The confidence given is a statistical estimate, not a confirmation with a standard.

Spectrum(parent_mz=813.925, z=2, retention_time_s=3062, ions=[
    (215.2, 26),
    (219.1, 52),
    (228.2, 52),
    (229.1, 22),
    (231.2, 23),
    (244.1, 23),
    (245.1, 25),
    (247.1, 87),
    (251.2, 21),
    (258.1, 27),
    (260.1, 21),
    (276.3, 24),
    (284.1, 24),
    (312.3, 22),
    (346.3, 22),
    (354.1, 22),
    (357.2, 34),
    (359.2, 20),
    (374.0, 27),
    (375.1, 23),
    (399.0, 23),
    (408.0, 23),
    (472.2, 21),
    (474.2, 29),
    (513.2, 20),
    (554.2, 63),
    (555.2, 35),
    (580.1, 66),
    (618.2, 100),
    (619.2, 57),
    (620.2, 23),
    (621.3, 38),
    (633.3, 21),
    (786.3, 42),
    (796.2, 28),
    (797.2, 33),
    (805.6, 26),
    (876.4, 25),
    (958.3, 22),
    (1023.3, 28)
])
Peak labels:
374.0  y3
618.2  y5
247.1  b2
346.3  b3
474.2  b4
228.2  y2-H2O
219.1  a2
Likeliest peptide: VFVQMFSGIPM(+15.99)QVK
Reliability: 65%
Close rivals: VFVQM(+15.99)FSGIPMQVK - 25%
The peaks do not settle the modification site.
Species: Bacillus subtilis | Neutral mass: 1625.835 Da

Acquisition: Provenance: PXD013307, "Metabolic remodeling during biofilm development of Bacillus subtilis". Species: Bacillus subtilis subsp. subtilis NCIB 3610 = ATCC 6051 = DSM 10. Sample details: strain: NCIB 3610; material: pellicle biofilm cells; time: 32 h. Proteolysis: trypsin. Ions fragmented via HCD. The fragment scans are low resolution (about ±0.5 m/z).